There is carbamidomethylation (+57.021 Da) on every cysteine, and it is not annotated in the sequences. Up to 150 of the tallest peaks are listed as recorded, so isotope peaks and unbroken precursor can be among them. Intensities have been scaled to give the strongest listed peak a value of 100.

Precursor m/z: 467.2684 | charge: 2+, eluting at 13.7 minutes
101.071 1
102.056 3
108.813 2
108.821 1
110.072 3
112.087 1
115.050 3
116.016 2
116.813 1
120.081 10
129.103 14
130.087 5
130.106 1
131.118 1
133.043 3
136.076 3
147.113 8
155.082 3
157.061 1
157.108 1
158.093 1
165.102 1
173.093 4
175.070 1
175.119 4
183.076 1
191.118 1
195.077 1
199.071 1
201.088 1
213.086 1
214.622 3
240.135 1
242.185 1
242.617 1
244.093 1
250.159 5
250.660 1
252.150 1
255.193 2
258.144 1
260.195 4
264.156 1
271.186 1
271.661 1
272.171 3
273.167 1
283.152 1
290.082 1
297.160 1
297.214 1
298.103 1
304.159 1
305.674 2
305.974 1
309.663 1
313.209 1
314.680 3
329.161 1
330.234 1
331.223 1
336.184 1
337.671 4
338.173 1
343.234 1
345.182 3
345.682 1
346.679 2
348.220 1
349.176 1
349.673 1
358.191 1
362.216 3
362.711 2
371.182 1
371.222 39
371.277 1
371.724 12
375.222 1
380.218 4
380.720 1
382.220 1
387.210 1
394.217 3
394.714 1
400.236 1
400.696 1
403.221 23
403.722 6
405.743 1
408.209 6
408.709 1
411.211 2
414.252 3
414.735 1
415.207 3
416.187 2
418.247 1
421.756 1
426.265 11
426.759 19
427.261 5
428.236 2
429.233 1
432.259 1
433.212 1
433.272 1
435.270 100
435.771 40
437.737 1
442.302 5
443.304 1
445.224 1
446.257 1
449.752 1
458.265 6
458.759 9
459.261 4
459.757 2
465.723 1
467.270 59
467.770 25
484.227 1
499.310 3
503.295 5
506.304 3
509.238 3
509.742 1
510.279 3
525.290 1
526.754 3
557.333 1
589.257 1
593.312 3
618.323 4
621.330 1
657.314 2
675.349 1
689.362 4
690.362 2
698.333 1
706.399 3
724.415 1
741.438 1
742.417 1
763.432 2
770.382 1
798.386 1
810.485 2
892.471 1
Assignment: RRDVM(+15.99)LK
Est. probability: 0.90
PTMs: oxidation on M5
Calculated mass: 932.5226 Da
Precursor error: -0.3 ppm
Share of listed intensity explained: 52%
Bonds covered: 5 of 6
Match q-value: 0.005
Protein match: Aminotransferase (CD630_36640, Q181R8)
Species: Clostridioides difficile
Measured neutral mass: 932.522 Da
Order not shown by the fragments: none
Fragment ions: p-CH4SO++ = 435.270, p++ = 467.270, p-CH4SO++ 13C = 435.771, p++ 13C = 467.770, y_1-H2O+ = 129.103, p-NH3++ = 458.759, y_1+ = 147.113, p-H2O++ = 458.265, y_1-NH3+ = 130.087, y_4-CH4SO+ = 442.302, p-NH3++ 13C = 459.261, b_5++ = 337.671, y_6-H2O++ = 380.218, y_2+ = 260.195, y_4+ = 506.304, b_4-NH3+ = 510.279, b_6++ = 394.217, b_3-NH3+ = 411.211, b_5-NH3+ = 657.314, b_3+ = 428.236, a_3+ = 400.236, b_5-NH3++ = 329.161, b_4++ = 264.156, b_5++ 13C = 338.173, b_2+ = 313.209, y_4-CH4SO+ 13C = 443.304, R-NH3 immonium = 112.087, y_2-H2O+ = 242.185, y_6-H2O++ 13C = 380.720, y_3-CH4SO+ = 343.234, b_6-NH3+ = 770.382, y_5-CH4SO+ = 557.333, y_1-H2O+ 13C = 130.106, y_5+ = 621.330

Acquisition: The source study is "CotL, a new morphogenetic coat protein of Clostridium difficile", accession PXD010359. The sample was sourced from Clostridioides difficile 630. Sample details: strain: 630; material: spores; extract: total spore proteins, urea 8 M. Digestion protease: trypsin. Acquisition: HCD on Q Exactive HF.